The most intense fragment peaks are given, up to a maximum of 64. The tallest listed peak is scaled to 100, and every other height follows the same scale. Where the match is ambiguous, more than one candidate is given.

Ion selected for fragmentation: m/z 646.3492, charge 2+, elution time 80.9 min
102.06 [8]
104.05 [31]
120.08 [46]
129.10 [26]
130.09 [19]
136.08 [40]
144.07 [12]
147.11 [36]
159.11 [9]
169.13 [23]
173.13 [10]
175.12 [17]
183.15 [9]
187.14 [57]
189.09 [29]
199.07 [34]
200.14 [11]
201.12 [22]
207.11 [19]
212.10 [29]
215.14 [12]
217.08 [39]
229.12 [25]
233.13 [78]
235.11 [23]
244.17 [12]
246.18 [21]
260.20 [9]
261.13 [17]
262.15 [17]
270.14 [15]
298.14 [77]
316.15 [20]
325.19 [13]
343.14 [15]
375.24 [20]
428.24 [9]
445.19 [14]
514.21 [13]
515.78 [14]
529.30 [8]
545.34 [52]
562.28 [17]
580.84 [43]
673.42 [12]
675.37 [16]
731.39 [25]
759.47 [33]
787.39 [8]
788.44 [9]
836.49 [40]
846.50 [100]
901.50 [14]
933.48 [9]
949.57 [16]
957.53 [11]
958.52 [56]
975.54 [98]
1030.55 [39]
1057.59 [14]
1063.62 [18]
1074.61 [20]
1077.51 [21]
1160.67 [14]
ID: FSVGGLGDVAEIK
Confidence: 99%
Mods: none | Formula: C58H94N14O19 | Monoisotopic mass: 1290.6820 Da | Error: +1.5 ppm | Matched intensity: 18% | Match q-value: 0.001 | Measured neutral mass: 1290.684 Da
Assignments: 102.06: imm(E) | 120.08: imm(F) | 129.10: y1-H2O | 130.09: y1-NH3 | 147.11: y1 | 207.11: a2 | 235.11: b2 | 260.20: y2 | 529.30: y11^2 | 731.39: y7 | 901.50: y9 | 958.52: y10 | 1057.59: y11

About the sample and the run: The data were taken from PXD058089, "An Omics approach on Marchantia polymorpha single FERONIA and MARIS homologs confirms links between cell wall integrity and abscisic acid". This one is from Marchantia polymorpha. Thalli with rhizoids ground, urea/DTT extraction, chloroform-methanol precipitation, trypsin digest; pooled library SCX StageTip fractionation; EASY-nLC 1200 C18 nanoLC, Q Exactive Plus, data-dependent Top15 HCD. Experimental condition: run type: fraction series; material: thallus with rhizoids; pooled conditions: Tak-1, Tak-2, Mpfer-1, Mpmri-1; extract: strong cation exchange fractionation; fraction: SCX fraction 5. The peptides result from digestion with trypsin. The instrument was Q Exactive Plus, and the fragmentation method was HCD.